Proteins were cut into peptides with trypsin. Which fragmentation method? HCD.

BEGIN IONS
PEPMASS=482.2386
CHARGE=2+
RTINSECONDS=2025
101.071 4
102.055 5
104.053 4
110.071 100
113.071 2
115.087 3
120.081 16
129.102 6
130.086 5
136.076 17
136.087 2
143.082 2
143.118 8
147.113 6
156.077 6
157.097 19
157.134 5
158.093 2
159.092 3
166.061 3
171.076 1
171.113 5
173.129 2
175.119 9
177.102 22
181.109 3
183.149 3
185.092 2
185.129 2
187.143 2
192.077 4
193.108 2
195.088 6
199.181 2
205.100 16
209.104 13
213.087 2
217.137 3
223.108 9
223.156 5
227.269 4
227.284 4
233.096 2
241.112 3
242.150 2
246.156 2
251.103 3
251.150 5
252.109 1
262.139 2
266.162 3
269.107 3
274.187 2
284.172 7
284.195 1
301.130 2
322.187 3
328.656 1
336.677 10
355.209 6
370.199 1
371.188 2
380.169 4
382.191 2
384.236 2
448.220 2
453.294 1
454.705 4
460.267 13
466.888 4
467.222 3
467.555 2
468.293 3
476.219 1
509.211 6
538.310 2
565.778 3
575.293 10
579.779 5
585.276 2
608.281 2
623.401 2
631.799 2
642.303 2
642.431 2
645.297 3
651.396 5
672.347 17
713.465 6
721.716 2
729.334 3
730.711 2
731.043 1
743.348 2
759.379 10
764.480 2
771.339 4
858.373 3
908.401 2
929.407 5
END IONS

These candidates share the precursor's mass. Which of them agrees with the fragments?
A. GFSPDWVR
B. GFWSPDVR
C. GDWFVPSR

A = GFSPDWVR.

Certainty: 99%
Fragment ions: 175.119: y1; 274.187: y2; 460.267: y3; 575.293: y4; 672.347: y5; 336.677: y5²⁺; 759.379: y6; 205.100: b2; 158.093: y1-NH3; 371.188: y6-H2O²⁺; 771.339: b7-H2O; 177.102: a2; 120.081: imm(F); 159.092: imm(W)